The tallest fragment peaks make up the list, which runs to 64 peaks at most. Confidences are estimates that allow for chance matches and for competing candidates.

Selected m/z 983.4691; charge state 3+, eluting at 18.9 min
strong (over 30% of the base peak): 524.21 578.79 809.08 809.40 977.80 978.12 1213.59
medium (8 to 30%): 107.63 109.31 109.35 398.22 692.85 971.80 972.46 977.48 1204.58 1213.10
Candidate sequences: {"EAAHDPQTVENTRDIDERGYEAIYR": "60%"}
Neutral mass: 2947.385 Da
Matched peaks:
mz,ion
524.21,b5
578.79,y9^2
692.85,y11^2
977.48,precursor-H2O^3
977.80,precursor-NH3^3
1204.58,y20-NH3^2
1213.10,y20^2
1213.59,y20^2 13C

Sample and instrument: The origin of the sample is Acididesulfobacillus acetoxydans. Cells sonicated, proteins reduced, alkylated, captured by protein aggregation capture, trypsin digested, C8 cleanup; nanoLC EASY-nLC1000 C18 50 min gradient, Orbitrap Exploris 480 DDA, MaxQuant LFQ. Experimental condition: strain: DSM 29876; material: cells; medium: anoxic basal medium with glycerol and yeast extract; time: mid-exponential phase; treatment: nitrate as electron acceptor (20 mM nitrate). Proteins were cut into peptides with trypsin. Spectra were acquired by HCD fragmentation; the instrument was Orbitrap Exploris 480.